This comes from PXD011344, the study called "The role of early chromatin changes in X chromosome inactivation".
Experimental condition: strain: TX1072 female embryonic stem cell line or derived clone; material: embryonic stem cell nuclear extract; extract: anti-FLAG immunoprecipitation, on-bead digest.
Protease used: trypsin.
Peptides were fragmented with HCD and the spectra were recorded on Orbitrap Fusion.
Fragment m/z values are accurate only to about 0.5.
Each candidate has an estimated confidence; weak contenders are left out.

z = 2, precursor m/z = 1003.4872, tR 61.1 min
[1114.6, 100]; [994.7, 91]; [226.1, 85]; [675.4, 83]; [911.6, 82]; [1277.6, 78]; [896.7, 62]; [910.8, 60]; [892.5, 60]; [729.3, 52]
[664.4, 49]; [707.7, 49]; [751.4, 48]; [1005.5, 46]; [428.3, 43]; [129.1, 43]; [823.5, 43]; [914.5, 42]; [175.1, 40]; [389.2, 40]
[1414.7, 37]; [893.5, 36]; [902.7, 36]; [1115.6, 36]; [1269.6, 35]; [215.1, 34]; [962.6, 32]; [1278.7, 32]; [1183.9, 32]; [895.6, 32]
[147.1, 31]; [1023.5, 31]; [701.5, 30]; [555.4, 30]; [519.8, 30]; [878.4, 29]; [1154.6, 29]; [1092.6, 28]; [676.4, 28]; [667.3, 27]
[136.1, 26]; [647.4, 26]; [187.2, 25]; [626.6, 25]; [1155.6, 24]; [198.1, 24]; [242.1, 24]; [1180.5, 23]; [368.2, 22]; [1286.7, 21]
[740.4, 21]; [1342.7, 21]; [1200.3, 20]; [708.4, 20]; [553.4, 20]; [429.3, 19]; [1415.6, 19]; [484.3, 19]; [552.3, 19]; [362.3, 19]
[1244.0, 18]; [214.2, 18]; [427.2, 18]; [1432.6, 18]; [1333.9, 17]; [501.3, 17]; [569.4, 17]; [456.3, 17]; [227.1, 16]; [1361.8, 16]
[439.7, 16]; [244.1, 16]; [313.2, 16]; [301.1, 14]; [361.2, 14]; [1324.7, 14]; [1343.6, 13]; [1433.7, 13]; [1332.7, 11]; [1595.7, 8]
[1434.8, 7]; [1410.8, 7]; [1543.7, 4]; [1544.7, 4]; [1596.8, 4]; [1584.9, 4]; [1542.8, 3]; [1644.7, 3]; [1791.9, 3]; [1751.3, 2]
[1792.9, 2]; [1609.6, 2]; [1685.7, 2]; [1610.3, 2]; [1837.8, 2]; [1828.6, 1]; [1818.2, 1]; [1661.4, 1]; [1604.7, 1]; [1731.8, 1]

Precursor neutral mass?
Subtract 1.00728 from the m/z and multiply the result by 2: 2004.960 Da.

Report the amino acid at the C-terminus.
Arginine [R].

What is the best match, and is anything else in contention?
{"TLFTEHYLSYSPGSFTR": "high, 99%"}

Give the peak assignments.
- imm. Y, 136.1
- y1, 175.1
- a2, 187.2
- b2-NH3, 198.1
- b2, 215.1
- b3, 362.3
- y9(2+), 501.3
- y6, 664.4
- y12(2+), 707.7
- b6, 729.3
- y7, 751.4
- b7, 892.5
- b7 isotope, 893.5
- y15(2+), 896.7
- y8, 914.5
- prec-H2O(2+), 994.7
- b8, 1005.5
- b9, 1092.6
- y10, 1114.6
- y10 isotope, 1115.6
- y11, 1277.6
- y11 isotope, 1278.7
- b11-H2O, 1324.7
- b11, 1342.7
- b11 isotope, 1343.6
- y12, 1414.7
- y12 isotope, 1415.6
- y13, 1543.7
- y13 isotope, 1544.7
- y14, 1644.7
- y15, 1791.9
- y15 isotope, 1792.9

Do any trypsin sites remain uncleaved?
Zero.